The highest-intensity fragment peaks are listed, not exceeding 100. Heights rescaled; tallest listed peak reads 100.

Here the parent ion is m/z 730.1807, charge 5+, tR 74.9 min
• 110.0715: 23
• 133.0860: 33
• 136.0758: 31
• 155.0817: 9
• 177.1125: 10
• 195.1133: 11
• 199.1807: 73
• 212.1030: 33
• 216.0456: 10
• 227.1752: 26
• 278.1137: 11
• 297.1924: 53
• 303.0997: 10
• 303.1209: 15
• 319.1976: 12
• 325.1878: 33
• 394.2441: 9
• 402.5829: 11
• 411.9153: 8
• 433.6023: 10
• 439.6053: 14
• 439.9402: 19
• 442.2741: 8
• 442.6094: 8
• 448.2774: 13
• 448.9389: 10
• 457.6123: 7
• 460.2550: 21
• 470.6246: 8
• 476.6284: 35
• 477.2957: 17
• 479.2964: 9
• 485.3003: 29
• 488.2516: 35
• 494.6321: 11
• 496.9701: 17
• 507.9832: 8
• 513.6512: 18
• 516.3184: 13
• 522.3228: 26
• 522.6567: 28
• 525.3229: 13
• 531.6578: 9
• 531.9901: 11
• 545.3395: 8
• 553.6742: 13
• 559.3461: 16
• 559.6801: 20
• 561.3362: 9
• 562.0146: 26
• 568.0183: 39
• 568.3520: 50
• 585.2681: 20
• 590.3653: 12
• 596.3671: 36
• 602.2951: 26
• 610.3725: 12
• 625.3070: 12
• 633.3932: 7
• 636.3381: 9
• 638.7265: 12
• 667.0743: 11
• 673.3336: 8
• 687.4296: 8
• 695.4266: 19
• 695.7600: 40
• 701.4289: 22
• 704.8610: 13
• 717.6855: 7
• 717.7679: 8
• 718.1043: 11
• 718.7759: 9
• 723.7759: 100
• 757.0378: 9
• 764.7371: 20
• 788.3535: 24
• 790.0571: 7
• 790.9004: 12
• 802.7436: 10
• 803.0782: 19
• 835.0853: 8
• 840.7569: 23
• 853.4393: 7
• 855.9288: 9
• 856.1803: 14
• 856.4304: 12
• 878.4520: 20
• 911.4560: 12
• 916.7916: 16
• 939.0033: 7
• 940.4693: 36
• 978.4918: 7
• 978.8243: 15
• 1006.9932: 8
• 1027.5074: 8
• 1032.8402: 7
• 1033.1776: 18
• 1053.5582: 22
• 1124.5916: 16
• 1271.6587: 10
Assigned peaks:
319.1976,y3
561.3362,y5
853.4393,y7
940.4693,y8
1053.5582,y9
1124.5916,y10
1271.6587,y11
636.3381,y11^2+
704.8610,y12^2+
939.0033,y16^2+
802.7436,y20^3+
840.7569,y21^3+
878.4520,y22^3+
916.7916,y23^3+
978.4918,y25^3+
1032.8402,y26^3+
227.1752,b2
199.1807,a2
212.1030,int(PGG)
325.1878,int(IPGG)
488.2516,int(PGGIY)
602.2951,int(PGGIYN)
110.0715,imm. H
136.0758,imm. Y
803.0782,y20^3+ 13C
978.8243,y25^3+ 13C
1033.1776,y26^3+ 13C
Top hit: IIPGGIYNADLNDEWVQRALHFAISEYNKATK
Confidence: 0.99
Runners-up: none found
PTMs: none; Precursor error: +2.5 ppm; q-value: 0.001; Protein's organism: Homo sapiens; Measured neutral mass: 3645.867 Da; Order not shown by the fragments: P3-I6, N8-A9, D13-V16, Q17-L20, E26-Y27, N28-K29, A30-K32

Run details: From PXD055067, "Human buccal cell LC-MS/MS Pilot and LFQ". Taxonomy: Homo sapiens. Recorded for this sample: material: buccal epithelial cells; clinical group: healthy control. Proteins were subjected to digestion with trypsin. Instrument used: Q Exactive HF-X. Fragmentation used: HCD.